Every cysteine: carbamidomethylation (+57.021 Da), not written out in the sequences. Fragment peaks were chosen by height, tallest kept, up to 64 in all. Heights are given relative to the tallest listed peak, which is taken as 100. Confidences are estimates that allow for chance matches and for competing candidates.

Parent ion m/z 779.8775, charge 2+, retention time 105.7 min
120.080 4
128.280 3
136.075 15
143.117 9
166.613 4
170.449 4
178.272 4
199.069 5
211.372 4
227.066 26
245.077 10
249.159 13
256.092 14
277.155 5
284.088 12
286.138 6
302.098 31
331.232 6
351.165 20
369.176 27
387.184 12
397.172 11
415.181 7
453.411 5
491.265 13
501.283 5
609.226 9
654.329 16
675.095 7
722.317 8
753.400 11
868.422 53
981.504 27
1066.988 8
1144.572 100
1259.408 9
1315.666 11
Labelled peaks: y3 at 331.232; y4 at 491.265; y5 at 654.329; y6 at 753.400; y7 at 868.422; y8 at 981.504; y9 at 1144.572; b2 at 245.077; b3 at 302.098; b4 at 415.181; b2-H2O at 227.066; b3-H2O at 284.088; b4-H2O at 397.172; a4 at 387.184; IY-CO internal at 249.159; IY internal at 277.155; DGI internal at 286.138; immonium Y at 136.075
First choice: EDGIYIDVYCALK
Est. probability: 99%
Close rivals: none in contention
Mods: only the fixed ones
Precursor mass error: +1.3 ppm
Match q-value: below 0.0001

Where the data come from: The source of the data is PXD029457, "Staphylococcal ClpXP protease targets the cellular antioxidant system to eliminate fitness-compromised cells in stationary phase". Taxonomy: Staphylococcus aureus. 100 µg protein reduced (DTT), alkylated (iodoacetamide), trypsin digested, C18 cleaned; 500 ng on 50 cm PepMap C18 nanoLC, 155 min gradient; Orbitrap Fusion Lumos DDA, HCD, MS1 120k, MS2 30k. Digestion protease: trypsin. The mass spectrometer was Orbitrap Fusion Lumos.